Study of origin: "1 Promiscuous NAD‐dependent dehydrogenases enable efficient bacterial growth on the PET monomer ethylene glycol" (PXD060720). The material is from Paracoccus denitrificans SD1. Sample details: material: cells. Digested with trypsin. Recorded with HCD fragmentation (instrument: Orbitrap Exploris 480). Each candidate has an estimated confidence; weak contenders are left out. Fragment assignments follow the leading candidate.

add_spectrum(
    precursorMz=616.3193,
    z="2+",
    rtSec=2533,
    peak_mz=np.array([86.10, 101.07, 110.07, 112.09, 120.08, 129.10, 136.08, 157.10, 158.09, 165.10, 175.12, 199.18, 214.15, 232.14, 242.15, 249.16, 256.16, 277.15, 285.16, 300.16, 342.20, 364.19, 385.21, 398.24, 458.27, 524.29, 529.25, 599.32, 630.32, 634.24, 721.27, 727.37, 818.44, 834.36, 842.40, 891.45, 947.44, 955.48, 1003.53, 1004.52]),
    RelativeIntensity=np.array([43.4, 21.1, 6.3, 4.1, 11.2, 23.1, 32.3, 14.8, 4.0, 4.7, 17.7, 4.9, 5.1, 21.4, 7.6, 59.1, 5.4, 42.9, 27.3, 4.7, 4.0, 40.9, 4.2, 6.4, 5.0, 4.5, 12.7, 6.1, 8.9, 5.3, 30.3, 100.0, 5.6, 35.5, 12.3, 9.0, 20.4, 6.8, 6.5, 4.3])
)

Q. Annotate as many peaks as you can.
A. 175.12 y1 | 630.32 y6 | 727.37 y7 | 364.19 y7(2+) | 842.40 y8 | 955.48 y9 | 277.15 b2 | 158.09 y1-NH3 | 249.16 a2 | 342.20 internal LID | 86.10 L/I immonium | 112.09 R-NH3 immonium | 136.08 Y immonium

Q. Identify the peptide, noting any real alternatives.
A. YLIDPPATGER, probability 0.99

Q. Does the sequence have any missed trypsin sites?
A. No, none.

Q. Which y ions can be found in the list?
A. y1, y6, y7, y8 and y9.

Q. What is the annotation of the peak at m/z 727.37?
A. The annotation at m/z 727.37 is y7, which stands for the last 7 residues (PPATGER), charge 1+.